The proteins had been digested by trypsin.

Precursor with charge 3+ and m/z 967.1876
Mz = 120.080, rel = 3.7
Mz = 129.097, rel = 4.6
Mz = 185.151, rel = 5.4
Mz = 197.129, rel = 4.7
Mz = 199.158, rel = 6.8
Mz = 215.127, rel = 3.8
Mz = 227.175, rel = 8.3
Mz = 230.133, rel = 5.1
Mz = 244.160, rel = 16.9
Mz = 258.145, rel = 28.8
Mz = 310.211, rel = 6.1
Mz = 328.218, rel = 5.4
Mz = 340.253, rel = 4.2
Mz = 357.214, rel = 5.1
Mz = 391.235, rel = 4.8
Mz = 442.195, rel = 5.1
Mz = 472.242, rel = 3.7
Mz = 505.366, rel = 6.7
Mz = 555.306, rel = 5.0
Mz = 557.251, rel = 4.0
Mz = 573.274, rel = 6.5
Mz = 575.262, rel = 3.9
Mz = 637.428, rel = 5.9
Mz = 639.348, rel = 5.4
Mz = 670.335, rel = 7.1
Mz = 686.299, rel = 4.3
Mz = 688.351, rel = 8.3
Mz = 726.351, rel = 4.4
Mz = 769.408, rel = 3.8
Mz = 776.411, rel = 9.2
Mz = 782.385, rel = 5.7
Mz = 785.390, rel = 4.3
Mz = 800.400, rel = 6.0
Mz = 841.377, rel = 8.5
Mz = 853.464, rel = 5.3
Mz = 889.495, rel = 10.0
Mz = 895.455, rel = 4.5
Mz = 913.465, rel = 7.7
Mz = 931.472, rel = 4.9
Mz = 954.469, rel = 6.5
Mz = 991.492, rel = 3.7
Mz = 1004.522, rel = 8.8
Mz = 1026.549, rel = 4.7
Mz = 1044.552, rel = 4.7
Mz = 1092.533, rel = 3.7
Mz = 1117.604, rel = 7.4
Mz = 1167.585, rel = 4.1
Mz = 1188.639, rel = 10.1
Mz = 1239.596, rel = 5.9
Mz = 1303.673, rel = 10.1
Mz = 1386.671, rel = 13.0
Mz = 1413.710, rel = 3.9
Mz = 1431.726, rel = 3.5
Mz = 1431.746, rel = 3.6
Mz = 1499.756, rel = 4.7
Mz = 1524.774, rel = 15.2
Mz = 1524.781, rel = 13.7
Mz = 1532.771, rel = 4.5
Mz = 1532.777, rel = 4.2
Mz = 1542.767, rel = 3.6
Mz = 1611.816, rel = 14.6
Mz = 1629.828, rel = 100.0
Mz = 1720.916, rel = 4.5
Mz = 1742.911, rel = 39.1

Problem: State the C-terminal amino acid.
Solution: Lysine (K)

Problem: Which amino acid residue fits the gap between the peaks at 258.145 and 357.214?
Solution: It works out to 99.069, which fits valine (V) (residue mass 99.068).

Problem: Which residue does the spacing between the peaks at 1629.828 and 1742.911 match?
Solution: Here the gap is 113.083, a match for leucine or isoleucine (L/I) with its residue mass of 113.084.

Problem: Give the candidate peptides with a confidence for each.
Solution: SGIVDSGTTLLILPTQDALDLHTFFPK (high, 99%)

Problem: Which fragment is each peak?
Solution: 120.080: immonium F | 227.175: internal LL | 258.145: b3 | 357.214: b4 | 391.235: y3 | 442.195: internal PTQD | 472.242: b5 | 639.348: y5 | 776.411: y6 | 889.495: y7 | 913.465: b10-H2O | 931.472: b10 | 1004.522: y8 | 1026.549: b11-H2O | 1044.552: b11 | 1117.604: y9 | 1188.639: y10 | 1303.673: y11 | 1413.710: y12-H2O | 1431.726: y12 | 1532.777: y13 | 1611.816: y14-H2O | 1629.828: y14 | 1742.911: y15